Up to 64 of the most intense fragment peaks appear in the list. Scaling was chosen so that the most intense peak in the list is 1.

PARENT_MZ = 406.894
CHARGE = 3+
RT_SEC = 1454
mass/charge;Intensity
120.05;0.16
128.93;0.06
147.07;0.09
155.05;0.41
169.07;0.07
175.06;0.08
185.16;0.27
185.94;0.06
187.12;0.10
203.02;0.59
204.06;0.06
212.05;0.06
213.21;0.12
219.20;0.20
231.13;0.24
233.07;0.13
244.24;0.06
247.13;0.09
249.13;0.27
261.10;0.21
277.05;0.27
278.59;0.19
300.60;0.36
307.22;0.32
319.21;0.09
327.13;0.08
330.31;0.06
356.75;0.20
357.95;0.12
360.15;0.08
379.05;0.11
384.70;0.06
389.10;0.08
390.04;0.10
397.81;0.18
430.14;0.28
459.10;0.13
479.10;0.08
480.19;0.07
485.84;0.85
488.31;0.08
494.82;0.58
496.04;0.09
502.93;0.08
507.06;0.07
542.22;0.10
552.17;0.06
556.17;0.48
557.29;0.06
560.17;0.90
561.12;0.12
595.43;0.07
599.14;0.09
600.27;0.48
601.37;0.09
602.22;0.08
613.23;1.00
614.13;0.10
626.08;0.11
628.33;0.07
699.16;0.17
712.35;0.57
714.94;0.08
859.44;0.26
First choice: VMEFVGPGVRK (confident)
Monoisotopic mass: 1217.6591 Da; Backbone bonds with an ion: 7 of 10; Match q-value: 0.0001; Measured neutral mass: 1217.660 Da
Peak annotations:
147.07 y1
556.17 y5
278.59 y5^2
613.23 y6
307.22 y6^2
712.35 y7
356.75 y7^2
859.44 y8
430.14 y8^2
494.82 y9^2
330.31 y9^3
560.17 y10^2
231.13 b2
360.15 b3
507.06 b4
128.93 y1-18
203.02 a2
479.10 a4
459.10 y4 or b9^2
120.05 imm(F)
557.29 y5 13C
614.13 y6 13C

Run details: Digestion: trypsin. Run on Orbitrap Fusion Lumos, fragmented with HCD. Fragment m/z values are accurate only to about 0.5.